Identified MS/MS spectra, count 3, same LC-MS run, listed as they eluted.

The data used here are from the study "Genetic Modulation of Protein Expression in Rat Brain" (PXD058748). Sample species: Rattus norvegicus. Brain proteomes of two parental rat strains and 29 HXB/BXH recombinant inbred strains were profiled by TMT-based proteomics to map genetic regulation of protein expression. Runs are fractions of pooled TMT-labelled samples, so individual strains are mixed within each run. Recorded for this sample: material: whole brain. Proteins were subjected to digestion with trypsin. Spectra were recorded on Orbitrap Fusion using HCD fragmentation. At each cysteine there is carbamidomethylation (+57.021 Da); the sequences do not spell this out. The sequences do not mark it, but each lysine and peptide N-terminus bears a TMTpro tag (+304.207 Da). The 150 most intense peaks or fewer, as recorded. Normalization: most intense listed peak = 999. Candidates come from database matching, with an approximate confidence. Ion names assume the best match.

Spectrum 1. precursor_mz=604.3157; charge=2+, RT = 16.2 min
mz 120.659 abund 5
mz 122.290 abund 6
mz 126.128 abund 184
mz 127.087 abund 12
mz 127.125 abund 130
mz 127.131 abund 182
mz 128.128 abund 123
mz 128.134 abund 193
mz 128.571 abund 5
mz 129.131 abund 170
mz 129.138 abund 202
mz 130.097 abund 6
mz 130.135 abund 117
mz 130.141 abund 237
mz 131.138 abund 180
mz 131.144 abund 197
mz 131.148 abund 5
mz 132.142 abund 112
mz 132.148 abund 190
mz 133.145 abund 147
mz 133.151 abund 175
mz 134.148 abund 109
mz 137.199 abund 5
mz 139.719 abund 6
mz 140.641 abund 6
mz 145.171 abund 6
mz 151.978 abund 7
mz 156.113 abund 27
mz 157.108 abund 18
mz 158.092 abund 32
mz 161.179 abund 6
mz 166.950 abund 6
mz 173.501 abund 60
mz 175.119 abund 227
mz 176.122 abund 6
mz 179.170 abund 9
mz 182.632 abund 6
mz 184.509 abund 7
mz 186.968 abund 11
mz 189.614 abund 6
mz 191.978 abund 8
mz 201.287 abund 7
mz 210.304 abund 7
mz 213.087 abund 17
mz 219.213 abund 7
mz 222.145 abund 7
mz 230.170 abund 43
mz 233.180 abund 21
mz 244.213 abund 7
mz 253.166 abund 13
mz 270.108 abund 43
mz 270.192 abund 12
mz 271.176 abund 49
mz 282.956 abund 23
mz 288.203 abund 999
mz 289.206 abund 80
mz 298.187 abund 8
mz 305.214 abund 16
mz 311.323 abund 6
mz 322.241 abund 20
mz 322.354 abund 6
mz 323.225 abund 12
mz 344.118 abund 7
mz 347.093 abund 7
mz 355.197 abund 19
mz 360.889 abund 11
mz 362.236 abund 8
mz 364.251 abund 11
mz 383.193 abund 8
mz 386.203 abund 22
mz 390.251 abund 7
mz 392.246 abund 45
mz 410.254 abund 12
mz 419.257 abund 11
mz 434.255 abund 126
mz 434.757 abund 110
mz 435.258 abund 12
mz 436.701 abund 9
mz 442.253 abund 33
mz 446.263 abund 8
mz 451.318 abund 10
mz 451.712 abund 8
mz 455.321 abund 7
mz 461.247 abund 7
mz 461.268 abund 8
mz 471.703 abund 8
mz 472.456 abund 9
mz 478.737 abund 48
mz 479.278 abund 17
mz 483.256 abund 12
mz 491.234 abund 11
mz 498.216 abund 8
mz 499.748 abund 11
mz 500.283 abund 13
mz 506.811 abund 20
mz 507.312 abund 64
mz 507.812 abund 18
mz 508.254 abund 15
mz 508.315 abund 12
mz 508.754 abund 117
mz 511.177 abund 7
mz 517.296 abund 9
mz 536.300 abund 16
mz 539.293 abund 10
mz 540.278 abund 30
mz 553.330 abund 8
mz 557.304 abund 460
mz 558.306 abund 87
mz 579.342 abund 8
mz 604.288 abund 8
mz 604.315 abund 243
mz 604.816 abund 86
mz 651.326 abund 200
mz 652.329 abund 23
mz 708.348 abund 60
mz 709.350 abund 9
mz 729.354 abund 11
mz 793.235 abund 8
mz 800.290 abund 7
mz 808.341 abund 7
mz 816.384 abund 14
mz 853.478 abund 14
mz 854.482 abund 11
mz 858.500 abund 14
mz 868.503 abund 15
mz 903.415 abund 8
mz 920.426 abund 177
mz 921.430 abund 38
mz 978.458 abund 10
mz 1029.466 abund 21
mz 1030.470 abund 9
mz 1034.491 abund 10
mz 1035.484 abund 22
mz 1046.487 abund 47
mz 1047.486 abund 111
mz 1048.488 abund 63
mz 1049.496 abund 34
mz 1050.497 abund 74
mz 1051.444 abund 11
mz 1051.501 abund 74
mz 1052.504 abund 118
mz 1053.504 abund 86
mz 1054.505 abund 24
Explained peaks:
175.119 → y1
288.203 → y2
500.283 → y4
557.304 → y5
729.354 → y7
816.384 → y8
392.246 → b1
479.278 → b2
536.300 → b3
651.326 → b4
708.348 → b5
920.426 → b7
157.108 → y1-H2O
158.092 → y1-NH3
270.192 → y2-H2O
271.176 → y2-NH3
386.203 → y3-NH3
483.256 → y4-NH3
539.293 → y5-H2O
540.278 → y5-NH3
461.268 → b2-H2O
364.251 → a1
604.315 → precursor²⁺
213.087 → internal PD
270.108 → internal DGP
383.193 → internal GPDL
305.214 → whole tag
126.128 → reporter
127.125 → reporter
127.131 → reporter
128.128 → reporter
128.134 → reporter
129.131 → reporter
129.138 → reporter
130.135 → reporter
130.141 → reporter
131.138 → reporter
131.144 → reporter
131.148 → reporter
132.142 → reporter
132.148 → reporter
133.145 → reporter
133.151 → reporter
134.148 → reporter
176.122 → y1 13C
289.206 → y2 13C
558.306 → y5 13C
604.816 → precursor²⁺ 13C
652.329 → b4 13C
709.350 → b5 13C
921.430 → b7 13C
Top hit: SSGDGPDLR (0.99)
Monoisotopic mass: 1206.6165 Da; Bond coverage: 7 of 8

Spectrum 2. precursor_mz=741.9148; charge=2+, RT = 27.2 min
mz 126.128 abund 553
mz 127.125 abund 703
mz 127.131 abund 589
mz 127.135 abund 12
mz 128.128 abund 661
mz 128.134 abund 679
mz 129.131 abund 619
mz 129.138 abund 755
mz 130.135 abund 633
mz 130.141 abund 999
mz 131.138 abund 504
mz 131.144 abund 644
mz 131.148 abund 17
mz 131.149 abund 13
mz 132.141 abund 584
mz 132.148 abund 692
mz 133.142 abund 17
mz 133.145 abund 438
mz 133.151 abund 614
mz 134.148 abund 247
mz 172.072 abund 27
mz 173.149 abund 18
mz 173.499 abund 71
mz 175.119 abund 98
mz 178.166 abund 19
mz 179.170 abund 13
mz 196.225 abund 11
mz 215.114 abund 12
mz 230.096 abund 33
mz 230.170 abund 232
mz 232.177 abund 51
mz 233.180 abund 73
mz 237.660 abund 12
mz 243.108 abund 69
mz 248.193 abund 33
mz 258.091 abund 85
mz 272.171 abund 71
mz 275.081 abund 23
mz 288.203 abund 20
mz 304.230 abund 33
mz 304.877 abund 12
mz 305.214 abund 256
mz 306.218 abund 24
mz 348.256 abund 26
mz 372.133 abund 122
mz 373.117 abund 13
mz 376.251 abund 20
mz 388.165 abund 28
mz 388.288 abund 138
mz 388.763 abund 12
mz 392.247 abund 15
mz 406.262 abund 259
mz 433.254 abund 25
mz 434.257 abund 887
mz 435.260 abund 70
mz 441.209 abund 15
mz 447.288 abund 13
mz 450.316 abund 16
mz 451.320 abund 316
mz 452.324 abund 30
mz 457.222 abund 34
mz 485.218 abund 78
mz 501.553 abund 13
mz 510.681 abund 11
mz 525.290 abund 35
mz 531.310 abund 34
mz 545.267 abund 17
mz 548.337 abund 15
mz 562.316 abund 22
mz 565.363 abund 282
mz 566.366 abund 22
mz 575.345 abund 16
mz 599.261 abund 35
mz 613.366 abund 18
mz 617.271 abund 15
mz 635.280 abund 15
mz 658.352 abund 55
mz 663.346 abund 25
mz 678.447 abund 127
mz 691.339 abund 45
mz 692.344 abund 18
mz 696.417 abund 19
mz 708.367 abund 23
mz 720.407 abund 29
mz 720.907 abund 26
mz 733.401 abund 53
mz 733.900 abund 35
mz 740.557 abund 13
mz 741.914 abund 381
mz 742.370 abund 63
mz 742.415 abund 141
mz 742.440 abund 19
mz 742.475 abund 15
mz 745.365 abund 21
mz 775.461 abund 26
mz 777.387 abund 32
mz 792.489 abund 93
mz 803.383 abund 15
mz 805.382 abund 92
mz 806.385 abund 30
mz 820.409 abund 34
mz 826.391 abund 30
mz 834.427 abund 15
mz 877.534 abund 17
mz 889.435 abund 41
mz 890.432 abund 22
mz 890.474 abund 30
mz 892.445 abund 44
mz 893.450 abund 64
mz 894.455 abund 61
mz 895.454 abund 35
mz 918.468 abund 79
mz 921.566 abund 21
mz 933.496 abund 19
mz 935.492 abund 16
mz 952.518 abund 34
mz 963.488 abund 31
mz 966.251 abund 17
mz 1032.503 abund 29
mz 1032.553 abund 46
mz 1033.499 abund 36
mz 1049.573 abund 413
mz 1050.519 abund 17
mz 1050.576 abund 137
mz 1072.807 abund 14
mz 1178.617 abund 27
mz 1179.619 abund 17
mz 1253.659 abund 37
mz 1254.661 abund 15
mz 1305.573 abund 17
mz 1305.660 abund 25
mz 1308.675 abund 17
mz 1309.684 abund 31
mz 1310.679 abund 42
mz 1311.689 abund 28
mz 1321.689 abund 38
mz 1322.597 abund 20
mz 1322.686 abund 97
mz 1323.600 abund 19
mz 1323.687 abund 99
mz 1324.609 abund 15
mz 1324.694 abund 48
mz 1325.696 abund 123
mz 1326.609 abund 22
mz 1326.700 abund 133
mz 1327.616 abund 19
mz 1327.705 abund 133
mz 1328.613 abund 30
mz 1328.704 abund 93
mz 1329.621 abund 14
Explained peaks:
451.320 → y1
565.363 → y2
678.447 → y3
792.489 → y4
952.518 → y5
1049.573 → y6
525.290 → y6²⁺
434.257 → b1
531.310 → b2
691.339 → b3
805.382 → b4
918.468 → b5
1032.503 → b6
548.337 → y2-NH3
775.461 → y4-NH3
935.492 → y5-NH3
1032.553 → y6-NH3
406.262 → a1
663.346 → a3
777.387 → a4
890.474 → a5
733.401 → precursor-NH3²⁺
741.914 → precursor²⁺
230.096 → internal PC-CO
258.091 → internal PC
275.081 → internal CN
372.133 → internal PCN
388.165 → internal CNL
485.218 → internal PCNL
599.261 → internal PCNLN
305.214 → whole tag
126.128 → reporter
127.125 → reporter
127.131 → reporter
127.135 → reporter
128.128 → reporter
128.134 → reporter
129.131 → reporter
129.138 → reporter
130.135 → reporter
130.141 → reporter
131.138 → reporter
131.144 → reporter
131.148 → reporter
131.149 → reporter
132.141 → reporter
132.148 → reporter
133.142 → reporter
133.145 → reporter
133.151 → reporter
134.148 → reporter
306.218 → whole tag 13C
435.260 → b1 13C
452.324 → y1 13C
566.366 → y2 13C
692.344 → b3 13C
733.900 → precursor-NH3²⁺ 13C
742.415 → precursor²⁺ 13C
806.385 → b4 13C
1033.499 → b6 13C
1050.576 → y6 13C
Top hit: EPCNLNK (0.99)
Monoisotopic mass: 1481.8157 Da; Bond coverage: 6 of 6

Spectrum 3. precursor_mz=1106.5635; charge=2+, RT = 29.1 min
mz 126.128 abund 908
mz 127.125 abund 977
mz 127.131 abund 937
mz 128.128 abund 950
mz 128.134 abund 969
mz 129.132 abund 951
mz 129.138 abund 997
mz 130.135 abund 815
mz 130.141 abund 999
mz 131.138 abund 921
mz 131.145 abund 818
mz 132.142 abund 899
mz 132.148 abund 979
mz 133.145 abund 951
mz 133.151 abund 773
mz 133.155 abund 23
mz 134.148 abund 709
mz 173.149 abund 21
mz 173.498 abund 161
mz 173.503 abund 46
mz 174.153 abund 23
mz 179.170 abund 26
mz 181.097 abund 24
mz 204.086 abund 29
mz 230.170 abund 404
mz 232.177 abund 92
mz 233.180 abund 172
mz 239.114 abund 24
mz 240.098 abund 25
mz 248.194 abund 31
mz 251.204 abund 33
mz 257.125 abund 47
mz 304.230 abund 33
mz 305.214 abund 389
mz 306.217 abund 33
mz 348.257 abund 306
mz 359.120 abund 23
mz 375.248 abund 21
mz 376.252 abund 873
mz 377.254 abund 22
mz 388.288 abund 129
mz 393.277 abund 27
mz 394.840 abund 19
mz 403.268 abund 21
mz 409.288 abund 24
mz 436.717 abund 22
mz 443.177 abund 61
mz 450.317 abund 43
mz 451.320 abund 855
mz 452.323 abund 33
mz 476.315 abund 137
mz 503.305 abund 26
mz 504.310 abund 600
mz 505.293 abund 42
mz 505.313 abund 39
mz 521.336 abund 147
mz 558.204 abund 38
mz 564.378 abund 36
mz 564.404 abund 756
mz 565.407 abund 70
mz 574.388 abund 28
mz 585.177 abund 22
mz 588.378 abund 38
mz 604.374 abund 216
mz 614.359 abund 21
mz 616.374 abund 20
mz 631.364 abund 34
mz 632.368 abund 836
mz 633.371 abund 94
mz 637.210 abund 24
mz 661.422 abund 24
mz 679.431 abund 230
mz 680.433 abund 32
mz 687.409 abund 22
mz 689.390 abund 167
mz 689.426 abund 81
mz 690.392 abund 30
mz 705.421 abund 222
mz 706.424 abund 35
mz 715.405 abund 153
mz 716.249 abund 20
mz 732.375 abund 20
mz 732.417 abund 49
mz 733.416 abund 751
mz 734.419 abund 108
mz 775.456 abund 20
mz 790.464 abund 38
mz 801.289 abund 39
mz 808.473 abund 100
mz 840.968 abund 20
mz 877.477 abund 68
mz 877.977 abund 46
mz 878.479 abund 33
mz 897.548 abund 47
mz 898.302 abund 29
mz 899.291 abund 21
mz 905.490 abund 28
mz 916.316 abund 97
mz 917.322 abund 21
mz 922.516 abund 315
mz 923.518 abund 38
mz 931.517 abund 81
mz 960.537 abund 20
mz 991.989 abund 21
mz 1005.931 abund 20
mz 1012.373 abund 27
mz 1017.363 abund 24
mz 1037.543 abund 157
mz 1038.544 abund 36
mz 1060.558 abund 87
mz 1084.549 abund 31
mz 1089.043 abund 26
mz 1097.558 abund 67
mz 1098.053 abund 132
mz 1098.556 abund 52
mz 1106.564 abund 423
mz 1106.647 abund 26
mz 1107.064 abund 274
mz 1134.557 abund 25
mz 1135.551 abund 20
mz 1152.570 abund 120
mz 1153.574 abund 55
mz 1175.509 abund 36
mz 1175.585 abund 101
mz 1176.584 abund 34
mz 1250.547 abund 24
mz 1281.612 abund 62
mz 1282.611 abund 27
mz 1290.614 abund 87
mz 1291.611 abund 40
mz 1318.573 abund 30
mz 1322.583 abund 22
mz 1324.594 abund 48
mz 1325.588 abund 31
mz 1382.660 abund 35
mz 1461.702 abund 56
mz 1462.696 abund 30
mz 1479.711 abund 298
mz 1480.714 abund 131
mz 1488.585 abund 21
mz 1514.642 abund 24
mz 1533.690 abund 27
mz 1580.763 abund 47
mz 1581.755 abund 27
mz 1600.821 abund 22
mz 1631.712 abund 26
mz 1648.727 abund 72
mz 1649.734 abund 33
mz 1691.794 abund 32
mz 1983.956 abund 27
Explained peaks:
451.320 → y1
564.404 → y2
679.431 → y3
808.473 → y4
922.516 → y5
1037.543 → y6
1152.570 → y7
1281.612 → y8
1382.660 → y9
1479.711 → y10
1580.763 → y11
376.252 → b1
504.310 → b2
632.368 → b3
733.416 → b4
931.517 → b6
1060.558 → b7
1175.585 → b8
1290.614 → b9
1533.690 → b11
1648.727 → b12
661.422 → y3-H2O
790.464 → y4-H2O
905.490 → y5-NH3
1134.557 → y7-H2O
1461.702 → y10-H2O
1691.794 → y12-NH3
614.359 → b3-H2O
715.405 → b4-H2O
1631.712 → b12-NH3
348.257 → a1
476.315 → a2
604.374 → a3
705.421 → a4
1097.558 → precursor-H2O²⁺
1098.053 → precursor-NH3²⁺
1106.564 → precursor²⁺
257.125 → internal QQ
359.120 → internal DNE
443.177 → internal PTED
558.204 → internal PTEDD
305.214 → whole tag
126.128 → reporter
127.125 → reporter
127.131 → reporter
128.128 → reporter
128.134 → reporter
129.132 → reporter
129.138 → reporter
130.135 → reporter
130.141 → reporter
131.138 → reporter
131.145 → reporter
132.142 → reporter
132.148 → reporter
133.145 → reporter
133.151 → reporter
133.155 → reporter
134.148 → reporter
306.217 → whole tag 13C
377.254 → b1 13C
452.323 → y1 13C
505.313 → b2 13C
565.407 → y2 13C
633.371 → b3 13C
680.433 → y3 13C
706.424 → a4 13C
734.419 → b4 13C
923.518 → y5 13C
1038.544 → y6 13C
1098.556 → precursor-NH3²⁺ 13C
1107.064 → precursor²⁺ 13C
1135.551 → y7-H2O 13C
1153.574 → y7 13C
1176.584 → b8 13C
1282.611 → y8 13C
1291.611 → b9 13C
1462.696 → y10-H2O 13C
1480.714 → y10 13C
1581.755 → y11 13C
1649.734 → b12 13C
Top hit: AQQTPTEDDNEDLK (0.99)
Monoisotopic mass: 2211.1152 Da; Bond coverage: 13 of 13